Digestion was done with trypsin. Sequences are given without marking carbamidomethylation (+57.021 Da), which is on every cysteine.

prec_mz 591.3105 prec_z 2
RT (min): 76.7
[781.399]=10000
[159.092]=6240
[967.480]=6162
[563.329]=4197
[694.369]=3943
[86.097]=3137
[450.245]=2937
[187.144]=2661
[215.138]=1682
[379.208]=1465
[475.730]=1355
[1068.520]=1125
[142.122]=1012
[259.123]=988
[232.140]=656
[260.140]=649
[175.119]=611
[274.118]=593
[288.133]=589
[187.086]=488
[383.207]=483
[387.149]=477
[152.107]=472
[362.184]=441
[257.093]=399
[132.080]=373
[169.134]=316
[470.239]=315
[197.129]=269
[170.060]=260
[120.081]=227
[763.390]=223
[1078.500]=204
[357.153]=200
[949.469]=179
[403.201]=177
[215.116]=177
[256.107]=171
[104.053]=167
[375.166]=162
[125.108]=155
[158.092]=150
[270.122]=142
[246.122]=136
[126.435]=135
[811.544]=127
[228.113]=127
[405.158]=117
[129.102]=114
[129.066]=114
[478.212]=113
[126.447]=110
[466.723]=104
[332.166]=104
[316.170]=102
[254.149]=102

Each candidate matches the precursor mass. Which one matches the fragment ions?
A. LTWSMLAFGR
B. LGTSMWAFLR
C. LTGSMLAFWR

Chosen: A (LTWSMLAFGR).

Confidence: secure, 99%
Annotated peaks: 86.097 [L/I immonium]; 104.053 [M immonium]; 120.081 [F immonium]; 158.092 [y1-17]; 159.092 [W immonium]; 175.119 [y1]; 187.144 [a2]; 197.129 [b2-18]; 215.116 [y2-17]; 215.138 [b2]; 232.140 [y2]; 246.122 [int(WS-28)]; 256.107 [int(WS-18)]; 260.140 [int(TW-28)]; 270.122 [int(TW-18)]; 274.118 [int(WS)]; 288.133 [int(TW)]; 316.170 [int(MLA)]; 332.166 [int(SML)]; 357.153 [int(TWS-18)]; 362.184 [y3-17]; 375.166 [int(TWS)]; 379.208 [y3]; 383.207 [b3-18]; 387.149 [int(WSM-18)]; 403.201 [int(SMLA)]; 405.158 [int(WSM)]; 450.245 [y4]; 470.239 [b4-18]; 475.730 [y8-17(2+)]; 563.329 [y5]; 694.369 [y6]; 763.390 [y7-18]; 781.399 [y7]; 949.469 [y8-18]; 967.480 [y8]; 1068.520 [y9]